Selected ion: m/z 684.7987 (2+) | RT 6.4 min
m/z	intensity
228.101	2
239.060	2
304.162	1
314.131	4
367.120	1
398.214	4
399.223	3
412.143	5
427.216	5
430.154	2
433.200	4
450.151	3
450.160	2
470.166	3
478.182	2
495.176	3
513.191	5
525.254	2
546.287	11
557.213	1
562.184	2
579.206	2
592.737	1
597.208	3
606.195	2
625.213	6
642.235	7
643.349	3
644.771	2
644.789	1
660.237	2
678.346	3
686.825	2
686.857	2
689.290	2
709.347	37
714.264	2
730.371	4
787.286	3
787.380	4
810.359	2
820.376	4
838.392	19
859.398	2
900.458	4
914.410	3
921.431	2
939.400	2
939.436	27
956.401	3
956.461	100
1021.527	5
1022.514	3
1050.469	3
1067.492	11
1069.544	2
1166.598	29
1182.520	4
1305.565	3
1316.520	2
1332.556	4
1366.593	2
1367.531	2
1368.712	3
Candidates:
  (+57.02)-EDQTEYLEER: moderate, 75%
  E(+57.02)DQTEYLEER: very low, 15%
Too few site-determining ions to place the modification firmly.
Precursor neutral mass: 1367.583 Da
Identified fragments (first sequence): 304.162 -> y(2), 412.143 -> b(3)-H2O, 430.154 -> b(3), 433.200 -> y(3), 513.191 -> b(4)-H2O, 525.254 -> y(8)-H2O 2+, 546.287 -> y(4), 642.235 -> b(5)-H2O, 660.237 -> b(5), 709.347 -> y(5), 820.376 -> y(6)-H2O, 838.392 -> y(6), 921.431 -> y(7)-H2O, 939.436 -> y(7), 1050.469 -> y(8)-NH3, 1067.492 -> y(8), 1182.520 -> y(9)

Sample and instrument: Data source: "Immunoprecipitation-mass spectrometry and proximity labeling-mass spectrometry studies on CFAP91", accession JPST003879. The sample is from Mus musculus. Experimental condition: method: nanoLC-MS/MS, timsTOF Pro. Digestion: trypsin.